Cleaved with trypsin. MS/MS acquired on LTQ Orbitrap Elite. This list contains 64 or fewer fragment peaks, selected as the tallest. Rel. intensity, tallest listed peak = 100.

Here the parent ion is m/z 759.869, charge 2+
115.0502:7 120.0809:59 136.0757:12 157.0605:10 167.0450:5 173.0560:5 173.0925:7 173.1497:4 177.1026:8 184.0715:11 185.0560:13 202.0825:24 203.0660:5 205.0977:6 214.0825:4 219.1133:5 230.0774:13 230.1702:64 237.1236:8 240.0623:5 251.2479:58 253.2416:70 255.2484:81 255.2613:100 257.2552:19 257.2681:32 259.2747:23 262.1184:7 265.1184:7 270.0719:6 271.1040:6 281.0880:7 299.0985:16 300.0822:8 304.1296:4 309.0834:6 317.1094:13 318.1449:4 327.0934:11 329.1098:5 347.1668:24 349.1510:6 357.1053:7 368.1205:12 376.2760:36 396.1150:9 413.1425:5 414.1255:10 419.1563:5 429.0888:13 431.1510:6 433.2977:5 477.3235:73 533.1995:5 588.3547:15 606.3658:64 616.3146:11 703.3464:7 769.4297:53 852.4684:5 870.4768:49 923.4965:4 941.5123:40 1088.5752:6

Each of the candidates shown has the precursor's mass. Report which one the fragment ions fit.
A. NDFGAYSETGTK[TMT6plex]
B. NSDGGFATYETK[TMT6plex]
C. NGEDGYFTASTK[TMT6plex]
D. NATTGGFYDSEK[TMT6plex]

Option B. b and y ions matched in the spectrum: 3 for A, 10 for B, 2 for C and 1 for D.

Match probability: 0.99
Interpreted peaks:
int(GG) 115.0502
Imm-F 120.0809
Imm-Y 136.0757
int(DG) 173.0560
int(AT) 173.0925
int(GF-CO) 177.1026
b2-H2O 184.0715
b2-NH3 185.0560
b2 202.0825
int(SD) 203.0660
int(GF) 205.0977
int(FA) 219.1133
int(DGG) 230.0774
cleaved tag 230.1702
int(TY-CO) 237.1236
int(GGF) 262.1184
int(TY) 265.1184
b3-H2O 299.0985
b3-NH3 300.0822
b3 317.1094
b4-NH3 357.1053
y1 376.2760
b5-H2O 413.1425
b5-NH3 414.1255
b5 431.1510
y2 477.3235
y3-H2O 588.3547
y3 606.3658
y4 769.4297
y5-H2O 852.4684
y5 870.4768
y6-H2O 923.4965
y6 941.5123
y7 1088.5752